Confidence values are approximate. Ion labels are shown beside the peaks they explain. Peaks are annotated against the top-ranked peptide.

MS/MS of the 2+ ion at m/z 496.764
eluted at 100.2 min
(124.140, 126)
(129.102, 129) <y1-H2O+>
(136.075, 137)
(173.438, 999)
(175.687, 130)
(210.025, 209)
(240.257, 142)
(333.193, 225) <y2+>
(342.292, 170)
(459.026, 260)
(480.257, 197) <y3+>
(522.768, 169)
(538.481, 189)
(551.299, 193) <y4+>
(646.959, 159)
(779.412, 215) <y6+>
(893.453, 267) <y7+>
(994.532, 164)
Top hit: VNDLAFWK
Conf.: near certain
Close rivals: none in contention
Molecular formula: C48H69N11O12; Monoisotopic mass: 991.5127 Da; Intensity explained: 30%; Cleavages seen: 5 of 7; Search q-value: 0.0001; Protein match: Tektin-3 (Tekt3, Q6X6Z7); Residues: 150-157; Precursor neutral mass: 991.513 Da; Order not fixed by the main ion series: D3-L4, W7-K8

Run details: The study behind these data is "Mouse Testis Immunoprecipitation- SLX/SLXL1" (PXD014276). Taxon: Mus musculus. Conditions of this sample: material: testis lysate; treatment: SLX/SLXL1 antibody immunoprecipitation. Proteins were cut into peptides with trypsin. The data were collected using HCD fragmentation.